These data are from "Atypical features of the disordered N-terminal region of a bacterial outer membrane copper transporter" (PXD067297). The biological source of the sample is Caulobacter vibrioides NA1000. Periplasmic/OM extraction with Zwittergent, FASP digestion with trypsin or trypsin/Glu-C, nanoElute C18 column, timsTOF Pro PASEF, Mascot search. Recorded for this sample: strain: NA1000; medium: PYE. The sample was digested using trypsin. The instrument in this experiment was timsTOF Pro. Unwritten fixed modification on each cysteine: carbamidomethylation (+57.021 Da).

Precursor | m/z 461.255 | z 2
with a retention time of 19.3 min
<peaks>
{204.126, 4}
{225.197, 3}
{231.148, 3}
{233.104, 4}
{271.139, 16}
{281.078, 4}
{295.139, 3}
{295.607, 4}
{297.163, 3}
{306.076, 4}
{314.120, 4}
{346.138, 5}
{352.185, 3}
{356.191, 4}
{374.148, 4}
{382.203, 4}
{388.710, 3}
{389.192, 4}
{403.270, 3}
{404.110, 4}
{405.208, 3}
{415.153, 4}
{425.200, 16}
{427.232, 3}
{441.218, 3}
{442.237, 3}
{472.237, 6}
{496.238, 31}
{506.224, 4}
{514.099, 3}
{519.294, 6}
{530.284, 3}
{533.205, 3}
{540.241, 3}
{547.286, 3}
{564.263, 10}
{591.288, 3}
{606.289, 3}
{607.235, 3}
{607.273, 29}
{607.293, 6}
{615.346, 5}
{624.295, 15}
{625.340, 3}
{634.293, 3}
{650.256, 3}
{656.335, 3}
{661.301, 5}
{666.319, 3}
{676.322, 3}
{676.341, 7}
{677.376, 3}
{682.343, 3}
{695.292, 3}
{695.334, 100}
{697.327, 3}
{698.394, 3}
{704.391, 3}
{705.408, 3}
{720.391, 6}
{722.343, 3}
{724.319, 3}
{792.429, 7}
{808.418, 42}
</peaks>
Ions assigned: 271.139 is internal AQA, 425.200 is y_3, 496.238 is y_4, 606.289 is y_5-H2O, 607.273 is y_5-NH3, 624.295 is y_5, 695.334 is y_6, 808.418 is y_7
Match: LLAQAYDK
Conf.: confident
Mods: none
Monoisotopic mass: 920.4967 Da
Intensity explained: 54%
Backbone bonds with an ion: 5 of 7
Protein match: Zinc metalloprotease (CCNA_01955, A0A0H3C7U4)
Organism: Caulobacter vibrioides